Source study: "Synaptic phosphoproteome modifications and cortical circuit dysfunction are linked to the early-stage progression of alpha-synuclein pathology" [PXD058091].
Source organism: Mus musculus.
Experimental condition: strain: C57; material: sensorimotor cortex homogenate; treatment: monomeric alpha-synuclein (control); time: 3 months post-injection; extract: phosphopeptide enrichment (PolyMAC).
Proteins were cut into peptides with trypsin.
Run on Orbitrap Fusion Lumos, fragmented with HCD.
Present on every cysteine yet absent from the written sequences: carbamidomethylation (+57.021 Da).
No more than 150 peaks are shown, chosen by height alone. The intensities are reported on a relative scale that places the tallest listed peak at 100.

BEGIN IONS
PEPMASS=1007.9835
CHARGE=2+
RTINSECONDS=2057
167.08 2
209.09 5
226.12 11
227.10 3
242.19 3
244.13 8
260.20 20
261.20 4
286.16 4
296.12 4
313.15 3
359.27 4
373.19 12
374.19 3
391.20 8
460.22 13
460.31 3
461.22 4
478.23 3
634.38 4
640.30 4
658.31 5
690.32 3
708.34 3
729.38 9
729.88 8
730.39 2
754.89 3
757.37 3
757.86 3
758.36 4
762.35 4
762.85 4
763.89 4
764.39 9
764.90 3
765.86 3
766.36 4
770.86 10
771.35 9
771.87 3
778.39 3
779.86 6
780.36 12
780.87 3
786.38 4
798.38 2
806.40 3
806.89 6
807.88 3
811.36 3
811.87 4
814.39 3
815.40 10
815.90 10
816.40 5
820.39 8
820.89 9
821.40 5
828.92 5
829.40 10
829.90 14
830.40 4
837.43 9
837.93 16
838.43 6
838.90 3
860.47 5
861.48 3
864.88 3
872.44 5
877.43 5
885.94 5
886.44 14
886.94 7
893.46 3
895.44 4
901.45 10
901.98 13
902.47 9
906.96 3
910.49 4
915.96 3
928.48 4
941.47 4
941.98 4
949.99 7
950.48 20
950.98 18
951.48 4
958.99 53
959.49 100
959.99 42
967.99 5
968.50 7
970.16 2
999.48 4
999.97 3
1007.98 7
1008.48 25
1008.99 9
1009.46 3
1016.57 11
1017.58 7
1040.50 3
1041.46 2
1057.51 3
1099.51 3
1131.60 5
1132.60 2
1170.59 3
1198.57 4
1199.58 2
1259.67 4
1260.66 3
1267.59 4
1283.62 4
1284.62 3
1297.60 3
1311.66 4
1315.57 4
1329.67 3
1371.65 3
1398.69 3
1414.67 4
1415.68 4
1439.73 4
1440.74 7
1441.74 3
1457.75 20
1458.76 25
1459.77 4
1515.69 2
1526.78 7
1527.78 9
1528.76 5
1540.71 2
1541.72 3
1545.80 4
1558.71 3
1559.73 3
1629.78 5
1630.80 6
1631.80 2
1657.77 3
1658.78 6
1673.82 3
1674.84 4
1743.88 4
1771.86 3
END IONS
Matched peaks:
- 260.20: y2 +LK
- 359.27: y3 +V
- 460.31: y4 +T
- 634.38: y6 +SS
- 860.47: y8 +PE
- 1016.57: y9 +R
- 1131.60: y10 +D
- 1259.67: y11 +Q
- 1457.75: y13 +PT
- 729.38: y13^2
- 244.13: b2 +DK
- 391.20: b3 +F
- 242.19: y2-18
- 1440.74: y13-17
- 1526.78: y14-98
- 763.89: y14-98^2
- 837.43: y15-98^2
- 226.12: b2-18
- 227.10: b2-17
- 373.19: b3-18
- 460.22: b4-98
- 786.38: b7-98
- 1057.51: b9-98
- 1558.71: b14-98
- 779.86: b14-98^2
- 1657.77: b15-98
- 829.40: b15-98^2
- 885.94: b16-98^2
- 958.99: parent-98^2
- 1007.98: parent^2
- 261.20: y2 13C
- 374.19: b3-18 13C
- 461.22: b4-98 13C
- 729.88: y13^2 13C
- 829.90: b15-98^2 13C
- 830.40: b15-98^2 13C2
- 837.93: y15-98^2 13C
- 838.43: y15-98^2 13C2
- 861.48: y8 13C
- 959.49: parent-98^2 13C
- 959.99: parent-98^2 13C2
- 1017.58: y9 13C
- 1132.60: y10 13C
- 1260.66: y11 13C
- 1441.74: y13-17 13C
- 1458.76: y13 13C
- 1459.77: y13 13C2
- 1527.78: y14-98 13C
- 1559.73: b14-98 13C
- 1658.78: b15-98 13C
Assignment: DKFS(+79.97)PTQDRPESSTVLK, probability 0.99
Modifications: phosphorylation on S4
Formula: C83H136N23O33P
Monoisotopic mass: 2013.9409 Da
Error: +5.8 ppm
Explained intensity: 52%
Bond coverage: 11 of 16
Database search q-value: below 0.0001
Protein match: Serine/arginine repetitive matrix protein 2 (Srrm2, Q8BTI8)
Order not shown by the fragments: D1-K2, P5-T6, P10-E11, L16-K17